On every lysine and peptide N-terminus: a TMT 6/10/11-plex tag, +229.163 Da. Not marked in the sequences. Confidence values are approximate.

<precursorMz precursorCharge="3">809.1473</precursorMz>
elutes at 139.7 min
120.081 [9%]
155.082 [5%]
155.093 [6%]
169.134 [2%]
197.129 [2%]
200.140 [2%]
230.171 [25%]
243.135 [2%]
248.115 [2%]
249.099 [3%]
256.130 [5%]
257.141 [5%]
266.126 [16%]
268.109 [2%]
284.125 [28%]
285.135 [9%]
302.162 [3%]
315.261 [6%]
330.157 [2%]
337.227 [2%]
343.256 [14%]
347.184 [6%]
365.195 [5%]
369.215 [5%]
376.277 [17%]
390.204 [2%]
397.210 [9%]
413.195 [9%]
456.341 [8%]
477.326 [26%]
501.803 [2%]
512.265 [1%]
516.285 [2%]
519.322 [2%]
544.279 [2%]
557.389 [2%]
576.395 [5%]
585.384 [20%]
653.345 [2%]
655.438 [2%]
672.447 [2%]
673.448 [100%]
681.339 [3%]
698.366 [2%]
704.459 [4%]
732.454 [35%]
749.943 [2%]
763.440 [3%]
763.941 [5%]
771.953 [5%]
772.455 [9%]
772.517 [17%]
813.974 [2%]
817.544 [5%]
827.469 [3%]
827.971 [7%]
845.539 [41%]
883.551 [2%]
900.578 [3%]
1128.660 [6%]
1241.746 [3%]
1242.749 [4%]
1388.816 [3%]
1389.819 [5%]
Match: LLEFIPGEIFHQVPVTK 99%
Error: +0.6 ppm
Intensity explained: 88%
Cleavages seen: 14 of 16
Organism: Drosophila melanogaster
Order not fixed by the main ion series: P6-E8
What each peak is: immonium F 120.081 | int PG 155.082 | int VP-CO 169.134 | int VP 197.129 | cleaved tag 230.171 | int LE 243.135 | int FH-CO 257.141 | int HQ 266.126 | int PGE 284.125 | int FH 285.135 | a1 315.261 | y4++ 337.227 | b1 343.256 | int HQV 365.195 | y1 376.277 | int LEF 390.204 | int IPGE 397.210 | int FHQ 413.195 | b2 456.341 | y2 477.326 | int FHQV 512.265 | y7++ 519.322 | int PGEIF 544.279 | a3 557.389 | y3 576.395 | b3 585.384 | y4-H2O 655.438 | y4 673.448 | int PGEIFH 681.339 | a4 704.459 | b4 732.454 | b11++ 763.440 | b11++ 13C 763.941 | y5 772.517 | a5 817.544 | b12++ 827.469 | b12++ 13C 827.971 | b5 845.539 | y6-NH3 883.551 | y6 900.578 | b8 1128.660 | b9 1241.746 | b9 13C 1242.749 | b10 1388.816 | b10 13C 1389.819

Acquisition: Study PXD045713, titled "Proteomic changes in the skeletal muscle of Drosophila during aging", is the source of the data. Source organism: Drosophila melanogaster. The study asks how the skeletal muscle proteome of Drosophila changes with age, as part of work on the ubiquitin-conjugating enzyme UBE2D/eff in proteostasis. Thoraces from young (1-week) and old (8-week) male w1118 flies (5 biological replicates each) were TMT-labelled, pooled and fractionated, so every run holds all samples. Digested with trypsin. Spectra were acquired by HCD fragmentation; the instrument was Orbitrap Fusion.